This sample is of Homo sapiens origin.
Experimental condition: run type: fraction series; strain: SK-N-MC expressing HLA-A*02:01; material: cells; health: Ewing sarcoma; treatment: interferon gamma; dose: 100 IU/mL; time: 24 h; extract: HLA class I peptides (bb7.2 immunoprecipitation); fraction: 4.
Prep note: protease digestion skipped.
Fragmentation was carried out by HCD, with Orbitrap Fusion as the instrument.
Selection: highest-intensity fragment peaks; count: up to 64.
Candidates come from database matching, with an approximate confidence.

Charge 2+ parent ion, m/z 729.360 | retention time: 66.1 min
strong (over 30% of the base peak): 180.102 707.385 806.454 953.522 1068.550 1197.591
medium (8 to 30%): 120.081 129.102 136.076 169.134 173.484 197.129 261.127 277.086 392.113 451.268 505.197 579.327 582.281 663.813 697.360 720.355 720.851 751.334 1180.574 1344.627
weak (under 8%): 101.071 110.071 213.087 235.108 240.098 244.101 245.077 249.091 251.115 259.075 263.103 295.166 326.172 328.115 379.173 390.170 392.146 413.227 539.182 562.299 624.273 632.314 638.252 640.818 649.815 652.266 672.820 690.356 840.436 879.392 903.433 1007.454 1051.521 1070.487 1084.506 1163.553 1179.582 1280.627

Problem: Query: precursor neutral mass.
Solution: Take the m/z, subtract 1.00728, multiply what remains by 2, and you get 1456.705 Da.

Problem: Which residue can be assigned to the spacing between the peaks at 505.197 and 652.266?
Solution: The gap comes to 147.069. The residue that fits is phenylalanine (F), residue mass 147.068.

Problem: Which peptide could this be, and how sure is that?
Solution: IM(ox)EDFVQQRYL
Match confidence: very strong
Could also be: none in contention

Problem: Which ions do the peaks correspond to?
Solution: 1197.59 (y9) | 707.39 (y5) | 953.52 (y7) | 806.45 (y6) | 1068.55 (y8) | 579.33 (y4) | 261.13 (b2) | 663.81 (b10²⁺) | 697.36 (prec-CH4SO²⁺) | 451.27 (y3) | 197.13 (b2-CH4SO) | 120.08 (immonium F) | 392.11 (internal-M(ox)ED) | 720.85 (prec-NH3²⁺) | 720.36 (prec-H2O²⁺) | 277.09 (internal-M(ox)E) | 1180.57 (y9-NH3) | 751.33 (b6) | 505.20 (b4) | 136.08 (immonium Y) | 1344.63 (y10) | 582.28 (b9²⁺) | 672.82 (y10²⁺) | 390.17 (b3) | 1280.63 (y10-CH4SO) | 539.18 (internal-M(ox)EDF) | 690.36 (y5-NH3) | 249.09 (internal-M(ox)E-CO) | 392.15 (internal-EDF) | 245.08 (internal-ED) | 326.17 (b3-CH4SO) | 1163.55 (b9) | 1179.58 (y9-H2O) | 295.17 (y2) | 1007.45 (b8) | 259.08 (internal-M(ox)E-H2O) | 879.39 (b7) | 263.10 (internal-DF) | 235.11 (internal-DF-CO) | 562.30 (y4-NH3) | 624.27 (a5) | 1051.52 (y8-NH3) | 413.23 (internal-QQR) | 652.27 (b5) | 101.07 (immonium Q) | 640.82 (y10-CH4SO²⁺)

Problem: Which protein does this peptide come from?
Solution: Melanoma-associated antigen F1 (MAGEF1, Q9HAY2), residues 214 to 224.

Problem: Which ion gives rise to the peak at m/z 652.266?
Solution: Ion b5 is the peak at m/z 652.266: the first 5 residues (IMEDF), charge 1+.

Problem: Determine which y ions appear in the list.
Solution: y2, y3, y4, y5, y6, y7, y8, y9 and y10.